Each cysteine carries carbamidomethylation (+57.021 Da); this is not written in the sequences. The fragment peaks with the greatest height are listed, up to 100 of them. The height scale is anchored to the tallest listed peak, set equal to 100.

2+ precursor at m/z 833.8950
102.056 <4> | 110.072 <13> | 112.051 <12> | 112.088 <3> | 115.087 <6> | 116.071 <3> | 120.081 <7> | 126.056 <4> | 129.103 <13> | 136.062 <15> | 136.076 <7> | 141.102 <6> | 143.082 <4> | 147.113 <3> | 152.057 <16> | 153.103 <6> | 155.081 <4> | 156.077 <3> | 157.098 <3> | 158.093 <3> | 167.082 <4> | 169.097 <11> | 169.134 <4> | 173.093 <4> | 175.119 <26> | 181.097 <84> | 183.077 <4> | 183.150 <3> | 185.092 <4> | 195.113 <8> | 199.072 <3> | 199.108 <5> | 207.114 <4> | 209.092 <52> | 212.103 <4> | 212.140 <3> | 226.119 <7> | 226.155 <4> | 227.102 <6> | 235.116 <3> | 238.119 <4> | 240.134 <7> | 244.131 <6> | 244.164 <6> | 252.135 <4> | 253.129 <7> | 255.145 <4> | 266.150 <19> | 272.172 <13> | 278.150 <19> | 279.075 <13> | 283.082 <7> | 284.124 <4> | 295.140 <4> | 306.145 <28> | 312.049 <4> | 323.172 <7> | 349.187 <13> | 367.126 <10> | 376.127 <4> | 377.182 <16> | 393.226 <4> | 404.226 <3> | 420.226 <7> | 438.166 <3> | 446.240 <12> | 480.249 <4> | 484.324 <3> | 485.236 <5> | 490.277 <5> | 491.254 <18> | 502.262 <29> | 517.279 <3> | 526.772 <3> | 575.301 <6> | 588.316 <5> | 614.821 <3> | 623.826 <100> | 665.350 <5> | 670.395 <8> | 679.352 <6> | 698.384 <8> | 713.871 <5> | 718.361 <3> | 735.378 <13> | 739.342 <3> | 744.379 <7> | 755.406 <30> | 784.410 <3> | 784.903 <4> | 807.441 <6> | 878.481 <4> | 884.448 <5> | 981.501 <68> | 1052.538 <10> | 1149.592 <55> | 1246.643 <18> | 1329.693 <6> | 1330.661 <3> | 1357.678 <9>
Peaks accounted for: {"immonium E": 102.056, "immonium R-NH3": 112.088, "a2": 115.087, "internal AP-CO": 141.102, "b2": 143.082, "internal GP": 155.081, "y1-NH3": 158.093, "internal AP": 169.097, "y1": 175.119, "internal PT-H2O": 181.097, "internal PP": 195.113, "internal PT": 199.108, "internal PE-H2O": 209.092, "a3": 212.140, "internal PE": 227.102, "b3": 240.134, "internal PPA": 266.150, "internal PT[Phospho]": 279.075, "internal PEG": 284.124, "b4-H3PO4": 323.172, "internal PT[Phospho]P": 376.127, "b5-H3PO4": 420.226, "internal PEGPV": 480.249, "y4-NH3": 485.236, "y9++": 491.254, "y4": 502.262, "b6-H3PO4": 517.279, "y10++": 526.772, "y11++": 575.301, "b7-H3PO4": 588.316, "y12-H2O++": 614.821, "y12++": 623.826, "y13-H3PO4++": 665.350, "y6": 698.384, "y14-H3PO4++": 713.871, "y7": 755.406, "prec-H3PO4++": 784.903, "y8": 884.448, "y9": 981.501, "y10": 1052.538, "y11": 1149.592, "y12": 1246.643, "y13-H3PO4": 1329.693}
Call: AAPT[Phospho]PPAPEGPVPTER
Assignment confidence: very high
Also possible: none
Molecular formula: C70H112N19O26P; Theoretical neutral mass: 1665.7764 Da; Error: -0.5 ppm; Intensity explained: 63%; Precursor neutral mass: 1665.775 Da; Specificity: one end was not made by the enzyme; Residues whose order the peaks leave open: P11-V12, P13-E15

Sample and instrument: Sample origin: Neurospora crassa. Digestion was done with trypsin. Acquisition instrument: Q Exactive.